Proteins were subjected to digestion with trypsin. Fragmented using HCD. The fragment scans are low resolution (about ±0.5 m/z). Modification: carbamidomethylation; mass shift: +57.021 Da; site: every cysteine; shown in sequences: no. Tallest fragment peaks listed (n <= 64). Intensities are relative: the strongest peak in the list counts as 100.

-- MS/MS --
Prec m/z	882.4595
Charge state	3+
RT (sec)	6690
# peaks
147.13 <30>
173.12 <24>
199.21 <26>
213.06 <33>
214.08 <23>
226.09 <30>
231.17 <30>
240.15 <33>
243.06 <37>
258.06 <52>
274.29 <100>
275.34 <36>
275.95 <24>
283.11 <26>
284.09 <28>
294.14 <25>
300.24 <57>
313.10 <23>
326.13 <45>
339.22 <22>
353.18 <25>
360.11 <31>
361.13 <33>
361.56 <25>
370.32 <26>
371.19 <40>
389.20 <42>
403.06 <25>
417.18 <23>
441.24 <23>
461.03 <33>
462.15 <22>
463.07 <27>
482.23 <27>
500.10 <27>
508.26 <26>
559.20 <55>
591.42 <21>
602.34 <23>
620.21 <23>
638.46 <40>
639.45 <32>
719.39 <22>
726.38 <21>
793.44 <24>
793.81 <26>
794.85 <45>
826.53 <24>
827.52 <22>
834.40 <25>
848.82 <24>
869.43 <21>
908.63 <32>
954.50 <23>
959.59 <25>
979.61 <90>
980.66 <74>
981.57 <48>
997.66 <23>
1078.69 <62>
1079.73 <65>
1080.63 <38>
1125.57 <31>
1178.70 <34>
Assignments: 147.13: y1; 199.21: b3^2+; 300.24: b2; 370.32: b6^2+; 389.20: y3; 508.26: b4-NH3; 620.21: b10^2+; 638.46: b5; 793.44: y7; 834.40: b14^2+; 869.43: b15^2+; 908.63: y8; 979.61: y9; 997.66: b8; 1078.69: y10; 1125.57: b9 or y20^2+
Interpretation: [+43.0058]-QKPQITEEQLETVVADFSGLLEK - probable
Mods: carbamylation on the N-terminus
Monoisotopic mass: 2644.3596 Da
Error: -1.1 ppm
Backbone bonds with an ion: 12 of 22
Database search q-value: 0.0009